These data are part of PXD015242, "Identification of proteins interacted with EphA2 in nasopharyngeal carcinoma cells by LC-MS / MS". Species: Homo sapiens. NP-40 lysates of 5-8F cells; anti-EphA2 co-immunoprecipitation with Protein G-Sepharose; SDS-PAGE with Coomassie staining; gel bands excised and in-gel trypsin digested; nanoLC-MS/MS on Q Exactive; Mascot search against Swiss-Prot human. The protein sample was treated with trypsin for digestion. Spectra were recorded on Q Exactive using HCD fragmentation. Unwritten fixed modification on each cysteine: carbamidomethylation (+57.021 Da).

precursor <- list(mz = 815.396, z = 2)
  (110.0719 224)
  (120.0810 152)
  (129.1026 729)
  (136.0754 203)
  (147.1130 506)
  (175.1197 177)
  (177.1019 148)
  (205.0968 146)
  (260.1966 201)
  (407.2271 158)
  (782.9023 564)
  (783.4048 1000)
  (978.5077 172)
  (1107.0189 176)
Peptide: GFM[Oxidation]DGKQACVLM[Oxidation]IK
How sure: 90%
Lower-ranked matches: n/a
Theoretical neutral mass: 1628.7725 Da
Explained intensity: 49%
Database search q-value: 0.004
Organism: Homo sapiens
Measured neutral mass: 1628.777 Da
Stretches of unproven order: G1-F2, M3-K6, Q7-L11
Peak identities: 129.10 -> y1-18, 147.11 -> y1, 260.20 -> y2, 978.51 -> y8, 407.23 -> y3, 120.08 -> F immonium, 177.10 -> a2, 205.10 -> b2